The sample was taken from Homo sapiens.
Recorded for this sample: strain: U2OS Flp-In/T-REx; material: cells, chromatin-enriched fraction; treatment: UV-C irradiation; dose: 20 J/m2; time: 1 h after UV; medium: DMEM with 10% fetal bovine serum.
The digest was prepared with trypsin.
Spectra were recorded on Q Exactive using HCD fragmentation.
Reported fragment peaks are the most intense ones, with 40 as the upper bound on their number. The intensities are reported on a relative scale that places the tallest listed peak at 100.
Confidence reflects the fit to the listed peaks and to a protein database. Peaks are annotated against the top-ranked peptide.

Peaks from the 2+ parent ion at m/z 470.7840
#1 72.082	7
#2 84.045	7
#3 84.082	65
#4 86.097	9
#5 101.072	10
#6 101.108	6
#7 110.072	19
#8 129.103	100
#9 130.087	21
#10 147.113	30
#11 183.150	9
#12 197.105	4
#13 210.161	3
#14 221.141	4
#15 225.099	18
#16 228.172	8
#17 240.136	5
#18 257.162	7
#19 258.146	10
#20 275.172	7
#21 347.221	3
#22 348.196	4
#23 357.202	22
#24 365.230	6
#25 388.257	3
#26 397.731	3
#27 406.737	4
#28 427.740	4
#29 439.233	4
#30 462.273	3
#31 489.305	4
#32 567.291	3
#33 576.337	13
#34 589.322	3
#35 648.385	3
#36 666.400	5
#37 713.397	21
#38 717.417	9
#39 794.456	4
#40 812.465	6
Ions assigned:
147.11,y1
275.17,y2
388.26,y3
489.31,y4
576.34,y5
713.40,y6
357.20,y6 2+
812.47,y7
406.74,y7 2+
228.17,b2
365.23,b3
666.40,b6
794.46,b7
397.73,b7 2+
129.10,y1-H2O
130.09,y1-NH3
257.16,y2-H2O
258.15,y2-NH3
348.20,y6-H2O 2+
210.16,b2-H2O
347.22,b3-H2O
648.39,b6-H2O
101.11,a1
462.27,parent-NH3 2+
197.11,internal HS-CO
225.10,internal HS
439.23,internal HSTI
72.08,imm V
84.05,imm Q-NH3
84.08,imm K-NH3
86.10,imm L/I
101.07,imm Q
110.07,imm H
Candidates, best first:
#1 KVHSTIQK: near certain, 99%
Molecular formula: C41H73N13O12
Theoretical neutral mass: 939.5502 Da
Intensity explained: 92%
Bond coverage: 7 of 7
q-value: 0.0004
Protein: S1 RNA-binding domain-containing protein 1 (SRBD1, Q8N5C6)
Position in protein: 277-284
Neutral mass: 939.553 Da